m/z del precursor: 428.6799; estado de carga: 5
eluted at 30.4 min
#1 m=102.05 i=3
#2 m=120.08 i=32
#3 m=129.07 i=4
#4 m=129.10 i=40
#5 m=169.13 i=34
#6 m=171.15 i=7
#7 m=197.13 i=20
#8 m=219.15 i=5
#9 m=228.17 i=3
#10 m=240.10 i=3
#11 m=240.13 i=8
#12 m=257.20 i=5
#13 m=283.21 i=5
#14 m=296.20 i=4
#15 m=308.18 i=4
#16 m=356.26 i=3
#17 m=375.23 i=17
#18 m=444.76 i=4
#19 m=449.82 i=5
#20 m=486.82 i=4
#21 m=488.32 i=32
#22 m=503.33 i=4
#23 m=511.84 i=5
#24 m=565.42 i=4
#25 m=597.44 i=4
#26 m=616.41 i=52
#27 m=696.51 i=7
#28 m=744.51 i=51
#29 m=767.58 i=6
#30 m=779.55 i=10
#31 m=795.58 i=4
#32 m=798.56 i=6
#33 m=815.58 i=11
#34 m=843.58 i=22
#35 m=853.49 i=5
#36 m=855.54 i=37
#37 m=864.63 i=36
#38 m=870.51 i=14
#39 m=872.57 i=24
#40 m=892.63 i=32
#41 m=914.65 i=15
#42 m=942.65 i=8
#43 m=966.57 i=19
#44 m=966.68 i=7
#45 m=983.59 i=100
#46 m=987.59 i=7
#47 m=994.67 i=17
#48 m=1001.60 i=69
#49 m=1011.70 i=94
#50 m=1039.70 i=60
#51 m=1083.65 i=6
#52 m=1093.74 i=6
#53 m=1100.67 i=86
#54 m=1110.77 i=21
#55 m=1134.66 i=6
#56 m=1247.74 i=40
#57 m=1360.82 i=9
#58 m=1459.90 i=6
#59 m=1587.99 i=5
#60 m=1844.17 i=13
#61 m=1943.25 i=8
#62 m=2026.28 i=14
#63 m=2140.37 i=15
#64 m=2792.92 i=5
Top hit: PVVKKKVLFVEQKKIRSL
Certainty: firm
Could also be: none found
Molecular formula: C101H179N27O23; Theoretical neutral mass: 2138.3667 Da; Precursor mass error: -1.7 ppm; Intensity explained: 74%; Cleavages seen: 13 of 17; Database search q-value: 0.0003
Identified fragments:
983.59  y8-H2O+
1011.70  a9+
1100.67  y9+
1001.60  y8+
1039.70  b9+
616.41  y5+
744.51  y6+
1247.74  y10+
855.54  y7-NH3+
864.63  a8+
169.13  a2+
488.32  y4+
892.63  b8+
120.08  imm F
872.57  y7+
197.13  b2+
375.23  y3+
1844.17  y15+
779.55  b7+
1360.82  y11+
1943.25  y16+
1083.65  y9-NH3+
1459.90  y12+
257.20  int(KK)
1587.99  y13+
511.84  b9-NH3++
296.20  b3+
356.26  int(VKK)
228.17  int(VK)
102.05  imm E

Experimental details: Sample species: Bos taurus. The samples were not digested with a protease.